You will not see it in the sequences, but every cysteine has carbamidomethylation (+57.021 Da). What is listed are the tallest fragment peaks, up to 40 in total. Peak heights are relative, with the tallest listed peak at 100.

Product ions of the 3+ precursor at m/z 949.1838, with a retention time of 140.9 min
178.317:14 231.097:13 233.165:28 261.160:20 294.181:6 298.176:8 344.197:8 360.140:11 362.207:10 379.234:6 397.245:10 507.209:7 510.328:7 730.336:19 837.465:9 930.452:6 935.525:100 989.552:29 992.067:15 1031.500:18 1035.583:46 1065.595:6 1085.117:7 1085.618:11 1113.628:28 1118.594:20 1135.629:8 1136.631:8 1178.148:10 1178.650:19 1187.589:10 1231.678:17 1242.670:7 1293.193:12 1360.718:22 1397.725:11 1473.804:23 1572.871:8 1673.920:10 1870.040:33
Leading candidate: IFTEEGVSIPVTVIEIEPNRVTQFK
Assignment confidence: 0.99
Mods: none; Formula: C130H209N31O40; Monoisotopic mass: 2844.5273 Da; Mass error: +0.8 ppm; Matched intensity: 84%; Bond coverage: 16 of 24; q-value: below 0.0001; Observed mass: 2844.530 Da; Order taken from the database: I1-F2, P10-V11, P18-Q23, F24-K25
Explained peaks:
178.317 14 ?
231.097 13 TE internal
233.165 28 a2
261.160 20 b2
294.181 6 y2
298.176 8 SIP internal
344.197 8 b3-H2O
360.140 11 TEE internal
362.207 10 b3
379.234 6 ?
397.245 10 VSIP internal
507.209 7 FTEE internal
510.328 7 PVTVI internal
730.336 19 ?
837.465 9 y14^2
930.452 6 ?
935.525 100 y16^2
989.552 29 y8
992.067 15 y17^2
1031.500 18 ?
1035.583 46 y18^2
1065.595 6 ?
1085.117 7 y19^2
1085.618 11 y19^2 13C
1113.628 28 y20^2
1118.594 20 y9
1135.629 8 ?
1136.631 8 ?
1178.148 10 y21^2
1178.650 19 y21^2 13C
1187.589 10 ?
1231.678 17 y10
1242.670 7 y22^2
1293.193 12 y23^2
1360.718 22 y11
1397.725 11 ?
1473.804 23 y12
1572.871 8 y13
1673.920 10 y14
1870.040 33 y16

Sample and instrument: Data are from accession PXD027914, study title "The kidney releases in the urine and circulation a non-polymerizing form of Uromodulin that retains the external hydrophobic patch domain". The sample: organism: Homo sapiens; method: Orbitrap Fusion Lumos, trypsin digest, EThcD. The proteins had been digested by trypsin. The spectra were recorded with HCD fragmentation.